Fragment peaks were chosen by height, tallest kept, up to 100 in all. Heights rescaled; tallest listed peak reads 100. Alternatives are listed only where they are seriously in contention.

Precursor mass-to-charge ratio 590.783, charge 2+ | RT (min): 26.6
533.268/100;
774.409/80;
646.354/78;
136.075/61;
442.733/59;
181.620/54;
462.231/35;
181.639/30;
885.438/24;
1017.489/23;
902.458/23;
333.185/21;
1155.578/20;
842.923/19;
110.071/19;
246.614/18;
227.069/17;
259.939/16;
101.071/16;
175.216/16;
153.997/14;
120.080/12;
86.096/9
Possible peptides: {"YDQQLAETGR": "99%"}
Share of listed intensity explained: 69%
Peak annotations:
y3 333.185
y4 462.231
y5 533.268
y6 646.354
y7 774.409
y8 902.458
y9 1017.489
y8-NH3 885.438
y8-H2O(2+) 442.733
imm. L/I 86.096
imm. Q 101.071
imm. Y 136.075

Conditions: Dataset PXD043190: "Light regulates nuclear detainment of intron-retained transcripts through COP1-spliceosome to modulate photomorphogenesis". The sample comes from Arabidopsis thaliana. Conditions of this sample: genotype: DCS2 overexpression (YFP tag); treatment: immunoprecipitation bait DCS2 (YFP tag). Protein digestion was performed with trypsin. The mass spectrometer used was Orbitrap Fusion, with HCD as the fragmentation method.